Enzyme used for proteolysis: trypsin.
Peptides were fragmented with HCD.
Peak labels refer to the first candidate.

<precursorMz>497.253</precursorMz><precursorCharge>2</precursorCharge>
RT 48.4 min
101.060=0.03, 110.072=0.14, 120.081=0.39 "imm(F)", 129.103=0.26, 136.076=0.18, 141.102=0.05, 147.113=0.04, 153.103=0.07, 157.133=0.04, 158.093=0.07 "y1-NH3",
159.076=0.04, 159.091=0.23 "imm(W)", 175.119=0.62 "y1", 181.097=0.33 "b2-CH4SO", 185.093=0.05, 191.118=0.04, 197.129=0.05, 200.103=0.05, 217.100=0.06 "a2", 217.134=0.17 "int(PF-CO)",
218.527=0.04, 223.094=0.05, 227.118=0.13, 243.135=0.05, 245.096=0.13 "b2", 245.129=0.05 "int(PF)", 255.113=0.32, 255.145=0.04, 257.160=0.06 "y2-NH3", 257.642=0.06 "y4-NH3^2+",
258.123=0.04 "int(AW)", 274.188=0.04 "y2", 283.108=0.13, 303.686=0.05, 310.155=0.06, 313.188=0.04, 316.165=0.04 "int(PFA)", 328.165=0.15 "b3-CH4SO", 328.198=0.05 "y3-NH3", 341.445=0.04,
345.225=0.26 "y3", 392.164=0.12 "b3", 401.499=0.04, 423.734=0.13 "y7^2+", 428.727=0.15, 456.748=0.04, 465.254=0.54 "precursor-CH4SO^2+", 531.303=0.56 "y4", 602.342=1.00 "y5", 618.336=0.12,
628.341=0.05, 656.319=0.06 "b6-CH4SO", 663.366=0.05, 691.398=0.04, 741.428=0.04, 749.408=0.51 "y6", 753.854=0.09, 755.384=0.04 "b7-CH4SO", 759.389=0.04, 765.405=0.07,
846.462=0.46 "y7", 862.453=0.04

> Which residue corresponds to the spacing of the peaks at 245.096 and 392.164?
Delta = 147.068; match: phenylalanine (F) (residue mass 147.068).

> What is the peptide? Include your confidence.
M(+15.99)PFAWAVR - confident